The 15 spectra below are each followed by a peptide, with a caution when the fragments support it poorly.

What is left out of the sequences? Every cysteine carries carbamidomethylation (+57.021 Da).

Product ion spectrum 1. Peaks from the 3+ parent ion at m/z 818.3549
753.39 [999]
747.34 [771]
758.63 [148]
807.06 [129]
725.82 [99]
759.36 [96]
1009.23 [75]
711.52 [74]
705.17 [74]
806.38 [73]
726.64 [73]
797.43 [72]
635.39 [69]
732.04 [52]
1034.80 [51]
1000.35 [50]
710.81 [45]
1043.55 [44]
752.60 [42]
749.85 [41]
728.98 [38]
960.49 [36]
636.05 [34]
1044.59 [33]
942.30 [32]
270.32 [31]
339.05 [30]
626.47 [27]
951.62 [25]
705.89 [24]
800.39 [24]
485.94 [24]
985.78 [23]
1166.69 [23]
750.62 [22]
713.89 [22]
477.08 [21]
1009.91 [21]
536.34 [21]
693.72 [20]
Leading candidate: unknown

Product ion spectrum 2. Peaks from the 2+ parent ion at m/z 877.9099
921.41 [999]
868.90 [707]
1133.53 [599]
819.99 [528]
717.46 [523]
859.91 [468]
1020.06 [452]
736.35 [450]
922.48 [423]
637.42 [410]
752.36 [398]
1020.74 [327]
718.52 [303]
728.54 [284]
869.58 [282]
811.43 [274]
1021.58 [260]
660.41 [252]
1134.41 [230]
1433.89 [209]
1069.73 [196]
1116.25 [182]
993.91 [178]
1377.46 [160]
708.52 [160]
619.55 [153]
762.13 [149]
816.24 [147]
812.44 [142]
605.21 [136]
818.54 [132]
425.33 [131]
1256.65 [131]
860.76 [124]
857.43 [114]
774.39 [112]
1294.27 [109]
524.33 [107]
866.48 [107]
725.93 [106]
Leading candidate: GPSGS[+79.9663]GVLVM[+15.9949]GGPSSLTR
How sure: leaning, 70%
Alternative assignments: GPS[+79.9663]GSGVLVM[+15.9949]GGPSSLTR [doubtful, 25%]
Fragment matches, taking the likeliest candidate: b6-H3PO4 = 425.33; b7-H3PO4 = 524.33; b8-H3PO4 = 637.42; y6 = 660.41; y15-H3PO4²⁺ = 708.52; y7 = 717.46; y7+i = 718.52; b9-H3PO4 = 736.35; y8 = 774.39; b9-H2O = 816.24; prec-H2O²⁺ = 868.90; y9 = 921.41; y9+i = 922.48; y10 = 1020.74; y10+i = 1021.58; y11 = 1133.53; y11+i = 1134.41

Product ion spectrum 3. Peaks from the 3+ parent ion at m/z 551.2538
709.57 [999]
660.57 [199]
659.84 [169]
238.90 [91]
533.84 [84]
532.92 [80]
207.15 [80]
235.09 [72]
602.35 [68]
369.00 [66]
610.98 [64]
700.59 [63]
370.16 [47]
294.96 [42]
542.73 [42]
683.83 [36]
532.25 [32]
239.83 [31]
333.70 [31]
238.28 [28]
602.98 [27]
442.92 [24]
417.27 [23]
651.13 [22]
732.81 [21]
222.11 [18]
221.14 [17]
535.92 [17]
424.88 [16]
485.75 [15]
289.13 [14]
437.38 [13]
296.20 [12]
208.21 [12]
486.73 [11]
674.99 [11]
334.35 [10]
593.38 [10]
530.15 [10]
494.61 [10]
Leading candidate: SFVDSGILS[+79.9663]GRYDR
How sure: fairly confident, 90%
Alternative assignments: SFVDSGILSGRY[+79.9663]DR [doubtful, 5%]
Precursor error: -0.4 ppm | Matched intensity: 65%
Fragment matches, taking the likeliest candidate: a2 = 207.15; b2 = 235.09; y5²⁺ = 333.70; y6²⁺ = 417.27; y10²⁺ = 602.35; y11-H3PO4²⁺ = 610.98; y11²⁺ = 659.84; y12-H3PO4²⁺ = 660.57; y12²⁺ = 709.57

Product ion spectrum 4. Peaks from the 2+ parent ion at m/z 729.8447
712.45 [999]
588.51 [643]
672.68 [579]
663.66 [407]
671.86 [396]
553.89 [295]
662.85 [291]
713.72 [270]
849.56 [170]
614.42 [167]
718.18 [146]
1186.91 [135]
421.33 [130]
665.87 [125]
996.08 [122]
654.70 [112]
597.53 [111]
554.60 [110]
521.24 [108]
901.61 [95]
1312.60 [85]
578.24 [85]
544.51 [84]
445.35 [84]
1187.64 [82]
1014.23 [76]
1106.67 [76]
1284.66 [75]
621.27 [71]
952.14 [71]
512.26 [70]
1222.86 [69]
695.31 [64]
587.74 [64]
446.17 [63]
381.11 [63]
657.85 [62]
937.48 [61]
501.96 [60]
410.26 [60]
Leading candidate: GQS[+79.9663]SGLHPAVQAAR
How sure: fairly confident, 95%
Precursor error: -1.9 ppm | Matched intensity: 38%
Fragment matches: y4 = 445.35; b6-H3PO4 = 512.26; y5 = 544.51; y11²⁺ = 553.89; y12-H3PO4²⁺ = 588.51; y6-H2O = 597.53; y7 = 712.45; y8 = 849.56; y11 = 1106.67; b13 = 1284.66

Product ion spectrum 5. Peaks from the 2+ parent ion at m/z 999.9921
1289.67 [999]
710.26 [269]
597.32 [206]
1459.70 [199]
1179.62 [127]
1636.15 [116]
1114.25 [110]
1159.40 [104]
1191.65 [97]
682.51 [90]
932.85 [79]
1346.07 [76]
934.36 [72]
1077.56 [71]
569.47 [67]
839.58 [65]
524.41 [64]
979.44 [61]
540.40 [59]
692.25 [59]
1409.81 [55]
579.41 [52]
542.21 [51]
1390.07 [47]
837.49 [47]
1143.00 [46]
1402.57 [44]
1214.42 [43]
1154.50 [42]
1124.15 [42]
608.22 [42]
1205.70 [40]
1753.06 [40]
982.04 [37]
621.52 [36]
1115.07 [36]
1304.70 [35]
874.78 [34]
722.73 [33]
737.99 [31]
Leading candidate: ILEALGIPDSSDVFVS[+79.9663]TR
How sure: tentative, 50%
Alternative assignments: ILEALGIPDSSDVFVST[+79.9663]R [doubtful, 25%]; ILEALGIPDSS[+79.9663]DVFVSTR [doubtful, 5%]; ILEALGIPDS[+79.9663]SDVFVSTR [doubtful, 5%]
Fragment matches, taking the likeliest candidate: y4-H2O = 524.41; b5 = 540.40; y4 = 542.21; a6 = 569.47; b6-H2O = 579.41; b6 = 597.32; a7 = 682.51; b7 = 710.26; y14-H3PO4²⁺ = 737.99; y9-H3PO4 = 979.44; y9 = 1077.56; y11-H3PO4 = 1191.65; y11 = 1289.67; y12-H3PO4 = 1304.70; y12 = 1402.57; y13 = 1459.70

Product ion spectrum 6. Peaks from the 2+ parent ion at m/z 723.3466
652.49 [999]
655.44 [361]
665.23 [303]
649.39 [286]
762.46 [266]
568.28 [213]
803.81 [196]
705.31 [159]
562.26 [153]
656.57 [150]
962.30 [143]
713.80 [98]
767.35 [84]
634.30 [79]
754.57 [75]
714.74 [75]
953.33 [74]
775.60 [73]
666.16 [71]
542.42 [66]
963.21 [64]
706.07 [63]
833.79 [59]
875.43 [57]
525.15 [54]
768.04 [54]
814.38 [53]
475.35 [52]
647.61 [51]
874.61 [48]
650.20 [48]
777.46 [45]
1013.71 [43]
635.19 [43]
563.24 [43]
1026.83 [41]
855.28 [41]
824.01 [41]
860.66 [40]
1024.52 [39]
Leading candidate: TS[+79.9663]STNLLSSSLGAK
How sure: doubtful, 35%
Alternative assignments: TSS[+79.9663]TNLLSSSLGAK [doubtful, 25%]; T[+79.9663]SSTNLLSSSLGAK [doubtful, 20%]; TSST[+79.9663]NLLSSSLGAK [doubtful, 5%]
Fragment matches, taking the likeliest candidate: y5 = 475.35; y6 = 562.26; y6+i = 563.24; y7 = 649.39; y7+i = 650.20; y8 = 762.46; y9 = 875.43; b9-H2O = 953.33

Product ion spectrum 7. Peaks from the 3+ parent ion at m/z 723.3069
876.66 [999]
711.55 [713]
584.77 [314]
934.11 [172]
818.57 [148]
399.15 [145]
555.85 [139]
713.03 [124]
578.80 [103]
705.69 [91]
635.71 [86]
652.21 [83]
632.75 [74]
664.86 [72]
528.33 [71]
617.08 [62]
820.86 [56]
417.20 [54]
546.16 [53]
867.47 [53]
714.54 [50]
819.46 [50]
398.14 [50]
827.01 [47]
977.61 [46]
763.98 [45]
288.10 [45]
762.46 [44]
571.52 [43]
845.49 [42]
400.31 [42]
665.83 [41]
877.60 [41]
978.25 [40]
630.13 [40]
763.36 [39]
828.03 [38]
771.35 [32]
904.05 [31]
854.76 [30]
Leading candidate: [+42.0106]-SGDDPETS[+79.9663]FHFQAVQQPR
How sure: leaning, 75%
Alternative assignments: [+42.0106]-SGDDPET[+79.9663]SFHFQAVQQPR [doubtful, 25%]
Fragment matches, taking the likeliest candidate: b4-H2O = 399.15; b4 = 417.20; y4 = 528.33; y9²⁺ = 555.85; y14-H2O³⁺ = 578.80; y14³⁺ = 584.77; y11²⁺ = 713.03; y12-H3PO4²⁺ = 714.54; b13²⁺ = 771.35; b14²⁺ = 820.86; y14²⁺ = 876.66; y15²⁺ = 934.11

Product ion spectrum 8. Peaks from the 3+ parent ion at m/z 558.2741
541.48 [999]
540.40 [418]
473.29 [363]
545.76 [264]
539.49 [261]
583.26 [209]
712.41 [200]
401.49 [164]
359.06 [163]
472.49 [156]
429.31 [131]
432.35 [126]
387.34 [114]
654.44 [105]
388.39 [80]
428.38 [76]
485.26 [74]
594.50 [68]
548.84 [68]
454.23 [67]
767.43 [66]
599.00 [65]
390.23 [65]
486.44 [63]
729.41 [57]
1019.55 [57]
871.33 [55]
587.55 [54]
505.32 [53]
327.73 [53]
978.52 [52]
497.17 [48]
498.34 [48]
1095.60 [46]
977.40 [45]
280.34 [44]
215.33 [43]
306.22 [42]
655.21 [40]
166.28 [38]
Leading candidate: DPSWLLPPIAGS[+79.9663]PSR
How sure: confident, 98%
Precursor error: -1.0 ppm | Matched intensity: 31%
Fragment matches: y6²⁺ = 327.73; y3 = 359.06; y4-H3PO4 = 428.38; y9-H3PO4²⁺ = 432.35; y9-H2O²⁺ = 472.49; y5-H3PO4 = 485.26; b10²⁺ or y11-H3PO4²⁺ = 545.76; y5 = 583.26; y11²⁺ = 594.50; y6 = 654.44; b6 = 712.41; y7 = 767.43; b9 = 1019.55

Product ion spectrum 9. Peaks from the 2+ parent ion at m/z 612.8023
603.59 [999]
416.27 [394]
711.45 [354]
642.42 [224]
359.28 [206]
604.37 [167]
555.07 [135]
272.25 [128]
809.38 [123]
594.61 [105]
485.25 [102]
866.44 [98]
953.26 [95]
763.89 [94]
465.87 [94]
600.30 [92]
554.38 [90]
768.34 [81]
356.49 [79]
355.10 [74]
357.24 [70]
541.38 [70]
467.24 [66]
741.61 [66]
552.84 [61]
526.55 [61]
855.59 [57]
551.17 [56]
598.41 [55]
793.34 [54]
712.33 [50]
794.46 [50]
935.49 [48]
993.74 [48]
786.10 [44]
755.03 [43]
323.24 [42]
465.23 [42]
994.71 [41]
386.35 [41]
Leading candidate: S[+79.9663]ASSAVLLGSPR
How sure: tentative, 45%
Alternative assignments: SAS[+79.9663]SAVLLGSPR [doubtful, 30%]; SASS[+79.9663]AVLLGSPR [doubtful, 20%]
Fragment matches, taking the likeliest candidate: y2 = 272.25; y3 = 359.28; b5-H3PO4 = 386.35; y4 = 416.27; b6-H3PO4 = 485.25; b7-H3PO4 = 598.41; prec-H2O²⁺ = 603.59; y6 = 642.42; b8-H3PO4 = 711.45; b8-H3PO4+i = 712.33; y7 = 741.61; b9-H3PO4 = 768.34; b8 = 809.38; b10-H3PO4 = 855.59; b9 = 866.44; b10-H2O = 935.49

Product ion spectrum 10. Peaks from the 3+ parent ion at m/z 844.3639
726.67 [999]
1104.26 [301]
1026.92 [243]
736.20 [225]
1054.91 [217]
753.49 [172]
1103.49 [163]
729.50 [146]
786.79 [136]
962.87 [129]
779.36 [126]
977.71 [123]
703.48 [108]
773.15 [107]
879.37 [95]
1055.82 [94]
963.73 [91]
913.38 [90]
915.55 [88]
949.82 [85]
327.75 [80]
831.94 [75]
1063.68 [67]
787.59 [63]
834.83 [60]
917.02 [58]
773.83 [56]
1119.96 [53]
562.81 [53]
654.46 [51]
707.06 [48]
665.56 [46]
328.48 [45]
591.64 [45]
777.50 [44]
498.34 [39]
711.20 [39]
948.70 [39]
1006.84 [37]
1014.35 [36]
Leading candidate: ASS[+79.9663]PGGAS[+79.9663]ALDEFGEEPDIRPLR
How sure: leaning, 70%
Alternative assignments: AS[+79.9663]SPGGAS[+79.9663]ALDEFGEEPDIRPLR [doubtful, 25%]
Fragment matches, taking the likeliest candidate: y5²⁺ = 327.75; y8²⁺ = 498.34; y5 = 654.46; y12²⁺ = 729.50; y20³⁺ = 736.20; y13²⁺ = 786.79; y15²⁺ = 879.37; y16-H3PO4²⁺ = 913.38; y16²⁺ = 962.87; y18-H3PO4²⁺ or y8-H2O = 977.71; y18²⁺ = 1026.92; y19²⁺ or y20-H3PO4²⁺ = 1054.91; y20²⁺ = 1103.49

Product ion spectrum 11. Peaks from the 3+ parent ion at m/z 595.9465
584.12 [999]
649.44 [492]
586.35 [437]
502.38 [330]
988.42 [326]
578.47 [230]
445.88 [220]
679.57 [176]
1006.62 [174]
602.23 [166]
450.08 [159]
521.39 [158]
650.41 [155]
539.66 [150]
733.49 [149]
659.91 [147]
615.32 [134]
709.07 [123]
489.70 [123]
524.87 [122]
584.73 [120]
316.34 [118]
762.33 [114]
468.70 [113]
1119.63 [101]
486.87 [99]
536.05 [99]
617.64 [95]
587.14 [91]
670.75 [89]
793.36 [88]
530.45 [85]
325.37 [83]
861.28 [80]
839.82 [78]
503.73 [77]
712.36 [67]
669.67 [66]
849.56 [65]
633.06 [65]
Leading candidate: EADLKAS[+79.9663]QTLQAESSK
How sure: fairly confident, 85%
Alternative assignments: EADLKASQT[+79.9663]LQAESSK [doubtful, 15%]
Precursor error: -0.9 ppm | Matched intensity: 49%
Fragment matches, taking the likeliest candidate: b3 = 316.34; y6²⁺ = 325.37; y4 = 450.08; b9-H2O²⁺ = 503.73; y5 = 521.39; b11-H3PO4²⁺ = 584.12; y11²⁺ = 615.32; y6 = 649.44; y6+i = 650.41; b12-H2O²⁺ = 659.91; y12²⁺ = 679.57; b13²⁺ = 733.49; y7 = 762.33; y14²⁺ = 793.36; b9-H2O = 1006.62; b10-H2O = 1119.63

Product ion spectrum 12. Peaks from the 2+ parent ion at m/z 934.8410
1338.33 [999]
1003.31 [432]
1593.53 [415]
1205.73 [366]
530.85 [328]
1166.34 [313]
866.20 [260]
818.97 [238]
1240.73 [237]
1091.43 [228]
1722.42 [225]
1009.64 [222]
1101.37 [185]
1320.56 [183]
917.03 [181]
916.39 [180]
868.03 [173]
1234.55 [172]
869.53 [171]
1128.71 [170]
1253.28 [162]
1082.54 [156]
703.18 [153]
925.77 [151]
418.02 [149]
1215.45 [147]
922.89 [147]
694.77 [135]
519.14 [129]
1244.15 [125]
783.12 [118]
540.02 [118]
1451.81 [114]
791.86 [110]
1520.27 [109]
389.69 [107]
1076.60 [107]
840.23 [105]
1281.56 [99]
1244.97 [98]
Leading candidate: [+42.0106]-M[+15.9949]DLLGDYSDS[+79.9663]DNEEK
How sure: leaning, 80%
Alternative assignments: [+42.0106]-M[+15.9949]DLLGDYS[+79.9663]DSDNEEK [doubtful, 15%]
Fragment matches, taking the likeliest candidate: b3 = 418.02; y4 = 519.14; b4 = 530.85; b6 or y6-H3PO4 = 703.18; y6-H2O or y13²⁺ = 783.12; y14²⁺ = 840.23; b7 = 866.20; y7 = 916.39; prec-H2O²⁺ = 925.77; y8 = 1003.31; y9 = 1166.34; y10 = 1281.56; y11 = 1338.33; b13 = 1593.53; b14 = 1722.42

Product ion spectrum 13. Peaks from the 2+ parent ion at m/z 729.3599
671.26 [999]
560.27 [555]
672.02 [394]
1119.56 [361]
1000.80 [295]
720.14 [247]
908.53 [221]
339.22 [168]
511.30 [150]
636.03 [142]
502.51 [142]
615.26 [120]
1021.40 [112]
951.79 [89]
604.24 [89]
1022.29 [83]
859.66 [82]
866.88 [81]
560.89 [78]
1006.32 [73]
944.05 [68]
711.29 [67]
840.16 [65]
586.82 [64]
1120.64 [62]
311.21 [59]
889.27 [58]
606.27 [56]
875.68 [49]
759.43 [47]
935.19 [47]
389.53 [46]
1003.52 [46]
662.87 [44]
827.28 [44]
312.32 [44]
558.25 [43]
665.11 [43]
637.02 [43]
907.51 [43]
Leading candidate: LPGAPPSS[+79.9663]PGGALTR
How sure: leaning, 75%
Alternative assignments: LPGAPPS[+79.9663]SPGGALTR [doubtful, 15%]
Fragment matches, taking the likeliest candidate: a4 = 311.21; b4 = 339.22; y11-H3PO4²⁺ = 511.30; y11²⁺ = 560.27; y13-H2O²⁺ = 615.26; y7 = 671.26; prec-H2O²⁺ = 720.14; y9-H3PO4 = 827.28; y9-H2O = 907.51; y11-H3PO4 = 1021.40; y11 = 1119.56; y11+i = 1120.64

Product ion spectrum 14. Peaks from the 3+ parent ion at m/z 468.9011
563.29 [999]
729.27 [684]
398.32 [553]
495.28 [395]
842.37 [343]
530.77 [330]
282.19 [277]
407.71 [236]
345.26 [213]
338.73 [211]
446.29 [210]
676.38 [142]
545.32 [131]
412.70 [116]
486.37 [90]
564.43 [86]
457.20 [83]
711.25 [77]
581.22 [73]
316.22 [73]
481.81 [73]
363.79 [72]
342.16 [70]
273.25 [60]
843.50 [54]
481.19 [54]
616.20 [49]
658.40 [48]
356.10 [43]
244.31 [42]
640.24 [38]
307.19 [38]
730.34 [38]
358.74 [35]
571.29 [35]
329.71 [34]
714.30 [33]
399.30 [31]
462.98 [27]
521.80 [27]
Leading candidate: KGT[+79.9663]GFSALFATPK
How sure: confident, 99%
Precursor error: -2.5 ppm | Matched intensity: 75%
Fragment matches: y5²⁺ = 282.19; b7-H3PO4²⁺ = 316.22; y6²⁺ = 338.73; y3 = 345.26; b7-H2O²⁺ = 356.10; b8-H2O²⁺ = 412.70; b9-H3PO4²⁺ = 446.29; b10-H3PO4²⁺ = 481.81; b9-H2O²⁺ = 486.37; b9²⁺ = 495.28; b10²⁺ = 530.77; y5-H2O = 545.32; y5 = 563.29; y5+i = 564.43; b5 = 571.29; b6-H2O = 640.24; y6 = 676.38; b7-H2O = 711.25; b7 = 729.27; b7+i = 730.34; b8 = 842.37; b8+i = 843.50

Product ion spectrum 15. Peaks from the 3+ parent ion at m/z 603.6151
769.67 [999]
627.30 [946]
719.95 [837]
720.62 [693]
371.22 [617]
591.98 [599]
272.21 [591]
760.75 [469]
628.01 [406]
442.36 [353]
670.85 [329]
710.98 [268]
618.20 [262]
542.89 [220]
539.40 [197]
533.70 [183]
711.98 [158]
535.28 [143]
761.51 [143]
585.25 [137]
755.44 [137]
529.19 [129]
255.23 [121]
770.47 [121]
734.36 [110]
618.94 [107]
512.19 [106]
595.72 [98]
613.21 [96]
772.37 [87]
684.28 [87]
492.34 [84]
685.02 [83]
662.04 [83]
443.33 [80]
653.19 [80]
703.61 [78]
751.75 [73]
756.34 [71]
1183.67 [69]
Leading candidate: TIS[+79.9663]RDWDDLANAVPR
How sure: tentative, 50%
Alternative assignments: T[+79.9663]ISRDWDDLANAVPR [doubtful, 35%]
Fragment matches, taking the likeliest candidate: y2-NH3 = 255.23; y2 = 272.21; y3 = 371.22; y4 = 442.36; y4+i = 443.33; b8²⁺ = 535.28; y5-NH3 = 539.40; b9-H3PO4²⁺ = 542.89; b9²⁺ = 591.98; b10-H2O²⁺ = 618.20; y6 or b10²⁺ = 627.30; b5 = 653.19; b12-H3PO4²⁺ = 670.85; b11²⁺ = 684.28; b12-H2O²⁺ = 710.98; b12²⁺ = 719.95; b13-H3PO4²⁺ = 720.62; b13²⁺ = 769.67

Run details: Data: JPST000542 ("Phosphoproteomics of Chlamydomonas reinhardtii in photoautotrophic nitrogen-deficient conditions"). The study asks which phosphorylation events depend on the kinase TAR1 in Chlamydomonas reinhardtii under photoautotrophic nitrogen-deficient conditions with air containing 5% CO2. Wild type, the tar1-1 mutant and a third line (C1, probably a complemented line) were sampled at 0, 0.5 and 6 h, with four replicates each, for phosphoproteomics. Phosphopeptide-enriched digests of Chlamydomonas cells analysed by LC-MS/MS on an LTQ Orbitrap. Protein cleavage by trypsin. Acquired on LTQ Orbitrap. The fragment scans are low resolution (about ±0.5 m/z).